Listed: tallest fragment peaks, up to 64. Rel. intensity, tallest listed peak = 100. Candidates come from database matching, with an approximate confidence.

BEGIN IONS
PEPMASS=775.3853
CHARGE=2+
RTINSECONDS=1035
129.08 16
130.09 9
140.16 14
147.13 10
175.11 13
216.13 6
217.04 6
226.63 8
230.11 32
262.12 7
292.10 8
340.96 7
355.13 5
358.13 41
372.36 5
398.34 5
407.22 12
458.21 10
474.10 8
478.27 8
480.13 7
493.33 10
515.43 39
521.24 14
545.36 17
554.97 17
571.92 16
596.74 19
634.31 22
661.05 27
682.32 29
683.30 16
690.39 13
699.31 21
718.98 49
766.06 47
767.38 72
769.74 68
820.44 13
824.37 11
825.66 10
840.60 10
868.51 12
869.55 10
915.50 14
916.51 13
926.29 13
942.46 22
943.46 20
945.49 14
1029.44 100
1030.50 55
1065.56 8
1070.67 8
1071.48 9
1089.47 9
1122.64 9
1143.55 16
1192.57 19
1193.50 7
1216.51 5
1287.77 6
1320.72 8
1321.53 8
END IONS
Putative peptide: TQQYPHLHQQNR
Assignment confidence: 99%
Close rivals: none
Elemental formula: C66H100N24O20
Intensity explained: 45%
Cleavages seen: 7 of 11
Measured neutral mass: 1548.756 Da
Assignments: 175.11 -> y1, 230.11 -> b2, 358.13 -> b3, 398.34 -> y6++, 515.43 -> y8++, 521.24 -> b4, 545.36 -> y4, 596.74 -> y9++, 661.05 -> y10++, 682.32 -> y5, 683.30 -> y5 isotope, 766.06 -> precursor-H2O++, 868.51 -> b7, 915.50 -> y7-NH3, 1029.44 -> y8, 1030.50 -> y8 isotope, 1192.57 -> y9, 1193.50 -> y9 isotope, 1320.72 -> y10, 1321.53 -> y10 isotope

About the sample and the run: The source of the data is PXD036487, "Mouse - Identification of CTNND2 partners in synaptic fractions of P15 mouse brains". Sample species: Mus musculus. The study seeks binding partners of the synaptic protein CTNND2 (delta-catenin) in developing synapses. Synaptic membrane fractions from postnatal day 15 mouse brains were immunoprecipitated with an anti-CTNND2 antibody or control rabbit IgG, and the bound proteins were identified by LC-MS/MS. The sample: strain: Swiss; material: brain synaptic membrane fraction; time: postnatal day 15. Protease for the digest: trypsin. Tandem mass spectra were obtained on Orbitrap Fusion by means of HCD fragmentation. Low-resolution MS/MS; allow 0.5 m/z on fragment masses.